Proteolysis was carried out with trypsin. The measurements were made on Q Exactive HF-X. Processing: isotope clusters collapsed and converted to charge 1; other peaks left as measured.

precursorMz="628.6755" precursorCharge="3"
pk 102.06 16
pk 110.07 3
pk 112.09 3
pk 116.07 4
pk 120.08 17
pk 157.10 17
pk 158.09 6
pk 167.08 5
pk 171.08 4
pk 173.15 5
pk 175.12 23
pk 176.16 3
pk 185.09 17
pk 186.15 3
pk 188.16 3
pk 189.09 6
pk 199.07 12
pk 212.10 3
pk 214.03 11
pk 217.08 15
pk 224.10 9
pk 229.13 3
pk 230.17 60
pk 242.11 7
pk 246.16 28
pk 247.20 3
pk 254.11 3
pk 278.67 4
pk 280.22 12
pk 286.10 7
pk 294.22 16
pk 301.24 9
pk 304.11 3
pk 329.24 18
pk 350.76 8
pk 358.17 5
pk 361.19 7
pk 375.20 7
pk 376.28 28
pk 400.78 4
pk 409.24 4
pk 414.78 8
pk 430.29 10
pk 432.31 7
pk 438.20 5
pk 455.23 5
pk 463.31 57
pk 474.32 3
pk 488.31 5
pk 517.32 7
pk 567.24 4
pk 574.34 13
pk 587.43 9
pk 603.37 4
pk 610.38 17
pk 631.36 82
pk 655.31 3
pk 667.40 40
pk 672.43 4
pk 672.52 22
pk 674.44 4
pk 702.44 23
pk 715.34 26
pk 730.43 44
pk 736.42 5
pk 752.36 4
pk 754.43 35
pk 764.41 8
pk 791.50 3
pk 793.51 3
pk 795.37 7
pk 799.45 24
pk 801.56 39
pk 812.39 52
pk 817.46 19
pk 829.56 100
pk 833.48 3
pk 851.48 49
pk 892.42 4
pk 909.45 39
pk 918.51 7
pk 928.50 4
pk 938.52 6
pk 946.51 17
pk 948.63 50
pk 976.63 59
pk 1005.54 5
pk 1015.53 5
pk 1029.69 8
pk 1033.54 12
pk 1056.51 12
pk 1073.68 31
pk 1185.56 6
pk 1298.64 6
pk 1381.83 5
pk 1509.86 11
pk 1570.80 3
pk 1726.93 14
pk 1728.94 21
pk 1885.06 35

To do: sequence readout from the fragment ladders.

Precursor m/z 628.6755 at 3+ works out to 1883.005 Da neutral mass.

From a start of water plus a proton (19.018), the y ions read from the C-terminal end:
y1 376.28: +357.26 = K(+229.16)
y2 463.31: +87.03 = S
y3 610.38: +147.07 = F
y4 667.40: +57.02 = G
y5 754.43: +87.03 = S
y6 851.48: +97.05 = P
y7 938.52: +87.04 = S
From the final y ion to the full peptide (MH+): 945.49 = a gap, left open

We read the b series from the N-terminus, starting from a proton (1.007):
b1 329.24: +328.23 = V with the terminal +229.16
b2 430.29: +101.05 = T
b3 517.32: +87.03 = S
b4 574.34: +57.02 = G
b5 631.36: +57.02 = G
b6 730.43: +99.07 = V
b7 817.46: +87.03 = S
b8 946.51: +129.05 = E
b9 1033.54: +87.03 = S

The peptide [TMT6plex]-VTSGGVSESPSGFSK[TMT6plex] is the match, with a theoretical mass of 1883.004 Da.

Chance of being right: 99%
Peak identities:
| m/z | ion |
|---|---|
| 376.28 | y_1+ |
| 463.31 | y_2+ |
| 610.38 | y_3+ |
| 667.40 | y_4+ |
| 754.43 | y_5+ |
| 851.48 | y_6+ |
| 938.52 | y_7+ |
| 329.24 | b_1+ |
| 430.29 | b_2+ |
| 517.32 | b_3+ |
| 574.34 | b_4+ |
| 631.36 | b_5+ |
| 730.43 | b_6+ |
| 817.46 | b_7+ |
| 946.51 | b_8+ |
| 1033.54 | b_9+ |
| 736.42 | y_5-H2O+ |
| 833.48 | y_6-H2O+ |
| 799.45 | b_7-H2O+ |
| 928.50 | b_8-H2O+ |
| 1015.53 | b_9-H2O+ |
| 301.24 | a_1+ |
| 603.37 | a_5+ |
| 702.44 | a_6+ |
| 918.51 | a_8+ |
| 1005.54 | a_9+ |
| 224.10 | int. PSG-H2O |
| 242.11 | int. PSG |
| 286.10 | int. SES-H2O |
| 304.11 | int. SES |
| 102.06 | Imm-E |
| 120.08 | Imm-F |
| 230.17 | tag ion |